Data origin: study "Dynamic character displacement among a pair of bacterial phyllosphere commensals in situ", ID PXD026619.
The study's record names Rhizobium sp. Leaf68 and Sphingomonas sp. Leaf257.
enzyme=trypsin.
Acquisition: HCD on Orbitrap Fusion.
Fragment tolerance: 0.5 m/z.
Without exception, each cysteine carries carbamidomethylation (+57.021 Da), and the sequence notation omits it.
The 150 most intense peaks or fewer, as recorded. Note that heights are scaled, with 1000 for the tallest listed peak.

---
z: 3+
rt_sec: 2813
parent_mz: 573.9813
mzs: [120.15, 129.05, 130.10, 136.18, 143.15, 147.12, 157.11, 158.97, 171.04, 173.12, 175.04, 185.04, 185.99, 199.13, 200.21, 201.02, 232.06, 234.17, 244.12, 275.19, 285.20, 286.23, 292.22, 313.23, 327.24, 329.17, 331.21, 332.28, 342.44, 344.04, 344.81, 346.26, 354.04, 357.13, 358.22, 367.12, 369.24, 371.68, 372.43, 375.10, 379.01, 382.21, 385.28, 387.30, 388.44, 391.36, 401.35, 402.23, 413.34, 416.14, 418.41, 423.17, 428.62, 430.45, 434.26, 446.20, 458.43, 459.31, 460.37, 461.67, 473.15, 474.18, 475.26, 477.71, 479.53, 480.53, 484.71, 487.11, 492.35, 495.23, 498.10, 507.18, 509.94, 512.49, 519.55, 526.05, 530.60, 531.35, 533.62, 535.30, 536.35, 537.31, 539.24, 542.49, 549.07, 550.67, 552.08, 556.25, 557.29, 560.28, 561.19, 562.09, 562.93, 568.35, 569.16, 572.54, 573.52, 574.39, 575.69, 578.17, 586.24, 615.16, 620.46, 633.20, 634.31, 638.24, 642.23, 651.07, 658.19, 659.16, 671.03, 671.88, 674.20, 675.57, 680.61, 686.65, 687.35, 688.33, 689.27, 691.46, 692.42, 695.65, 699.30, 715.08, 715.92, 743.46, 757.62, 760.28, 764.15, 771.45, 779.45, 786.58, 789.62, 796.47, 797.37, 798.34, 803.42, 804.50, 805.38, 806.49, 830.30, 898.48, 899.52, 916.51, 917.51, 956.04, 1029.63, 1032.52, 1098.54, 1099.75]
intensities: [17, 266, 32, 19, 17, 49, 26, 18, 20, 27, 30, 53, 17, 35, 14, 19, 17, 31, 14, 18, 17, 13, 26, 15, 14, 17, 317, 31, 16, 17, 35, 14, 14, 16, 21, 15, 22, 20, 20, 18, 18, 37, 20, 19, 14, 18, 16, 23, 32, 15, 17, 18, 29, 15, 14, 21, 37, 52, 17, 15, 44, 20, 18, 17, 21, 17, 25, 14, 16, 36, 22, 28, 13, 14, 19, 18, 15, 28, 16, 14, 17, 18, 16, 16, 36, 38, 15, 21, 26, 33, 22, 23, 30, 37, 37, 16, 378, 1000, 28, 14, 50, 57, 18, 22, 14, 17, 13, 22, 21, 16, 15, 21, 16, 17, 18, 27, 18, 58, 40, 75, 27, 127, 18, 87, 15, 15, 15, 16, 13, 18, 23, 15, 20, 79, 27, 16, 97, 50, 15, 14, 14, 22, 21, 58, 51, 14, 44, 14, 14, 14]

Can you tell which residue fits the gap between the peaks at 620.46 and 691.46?
The gap comes to 71.00. The residue that fits is alanine (A), residue mass 71.04.

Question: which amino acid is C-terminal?
The residue is lysine (K).

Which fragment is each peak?
ion	m/z
y1-H2O	129.05
immonium Y	136.18
y1	147.12
y2	234.17
b2	292.22
y3-H2O	313.23
y3	331.21
y6 2+	344.81
y4	446.20
b4	492.35
y5	560.28
prec-H2O 3+	568.35
y11 2+	586.24
y12 2+	615.16
b6	620.46
y6	688.33
b7	691.46
b7 isotope	692.42
b13 2+	695.65
y14 2+	715.08
y15 2+	796.47
y7	803.42
y8	916.51
y9	1029.63
b10	1032.52

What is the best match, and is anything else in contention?
KYSIGAALLDKNDPSK
Estimated confidence: 99%

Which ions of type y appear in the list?
y1, y2, y3, y4, y5, y6, y7, y8, y9, y11, y12, y14 and y15.

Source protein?
Glycosidase (HKX05_10350, A0A147J7Z1, Sphingomonas sanguinis), residues 350 to 365 (other genes whose proteins hold it: 3).

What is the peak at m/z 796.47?
m/z 796.47 is y15 2+: the last 15 residues (YSIGAALLDKNDPSK), charge 2+.

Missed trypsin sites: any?
2 altogether: after K1 and K11.